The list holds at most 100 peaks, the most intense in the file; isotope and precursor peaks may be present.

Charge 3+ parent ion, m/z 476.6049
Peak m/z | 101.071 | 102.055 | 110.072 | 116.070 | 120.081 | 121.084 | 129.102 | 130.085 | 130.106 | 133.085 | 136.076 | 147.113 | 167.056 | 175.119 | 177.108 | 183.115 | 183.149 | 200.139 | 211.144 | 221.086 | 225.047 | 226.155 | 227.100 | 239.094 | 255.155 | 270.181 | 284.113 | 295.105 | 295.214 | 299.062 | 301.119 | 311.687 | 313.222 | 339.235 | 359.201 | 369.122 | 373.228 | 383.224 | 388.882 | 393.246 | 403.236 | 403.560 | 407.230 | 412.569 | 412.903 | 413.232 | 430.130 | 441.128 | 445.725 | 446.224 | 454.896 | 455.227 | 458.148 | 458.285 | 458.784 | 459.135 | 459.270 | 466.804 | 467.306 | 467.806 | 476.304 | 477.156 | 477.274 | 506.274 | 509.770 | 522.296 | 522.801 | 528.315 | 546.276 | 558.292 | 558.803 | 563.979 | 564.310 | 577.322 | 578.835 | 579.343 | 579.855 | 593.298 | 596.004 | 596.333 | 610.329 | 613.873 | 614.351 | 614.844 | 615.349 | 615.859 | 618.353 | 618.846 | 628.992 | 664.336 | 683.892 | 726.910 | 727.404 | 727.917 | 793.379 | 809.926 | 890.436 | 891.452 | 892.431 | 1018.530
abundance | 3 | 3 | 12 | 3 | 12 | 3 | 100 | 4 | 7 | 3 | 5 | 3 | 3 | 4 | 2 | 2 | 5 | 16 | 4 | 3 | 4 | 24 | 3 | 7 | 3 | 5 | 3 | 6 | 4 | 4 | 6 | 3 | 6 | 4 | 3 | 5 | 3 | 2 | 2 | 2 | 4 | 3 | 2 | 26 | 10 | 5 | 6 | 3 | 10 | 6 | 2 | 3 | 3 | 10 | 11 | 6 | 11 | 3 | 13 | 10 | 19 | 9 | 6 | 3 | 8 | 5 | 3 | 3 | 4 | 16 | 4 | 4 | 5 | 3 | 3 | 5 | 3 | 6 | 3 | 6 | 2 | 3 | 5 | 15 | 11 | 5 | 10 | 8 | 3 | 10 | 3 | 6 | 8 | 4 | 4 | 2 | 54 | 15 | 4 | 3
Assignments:
- y(1) +R, 175.119
- y(3) +SP, 359.201
- y(4) +F, 506.274
- y(5) +S, 593.298
- y(6) +A, 664.336
- y(7) +E, 793.379
- y(8) +P, 890.436
- y(8)²⁺, 445.725
- y(9) +K, 1018.530
- y(9)²⁺, 509.770
- y(10)²⁺ +P, 558.292
- y(11)²⁺ +I, 614.844
- b(2) +AK, 200.139
- b(3) +I, 313.222
- b(2)-NH3, 183.115
- b(3)-H2O, 295.214
- b(4)-NH3, 393.246
- b(12)-H2O²⁺, 618.353
- b(12)-NH3²⁺, 618.846
- E immonium, 102.055
- F immonium, 120.081
- F immonium isotope, 121.084
- y(8)²⁺ isotope, 446.224
- y(11)²⁺ isotope, 615.349
Possible sequences:
1. AKIPKPEASFSPR, probability 0.99
Mods: none; Theoretical neutral mass: 1426.7932 Da; Precursor error: -0.3 ppm; Intensity explained: 30%; Cleavages seen: 10 of 12; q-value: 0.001; Taxon: Homo sapiens

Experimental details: Organism: Homo sapiens. Serum mixed with guanidine hydrochloride; peptides separated from proteins by 10 kDa ultrafiltration; desalted on C18 SPE; nano-LC-MS/MS on Q Exactive HF, label-free. Sample conditions: material: blood serum; clinical group: healthy; extract: endogenous peptides (below 10 kDa ultrafiltrate, C18 desalted). The spectra come from peptides that were not subjected to protease digestion. The data come from Q Exactive HF.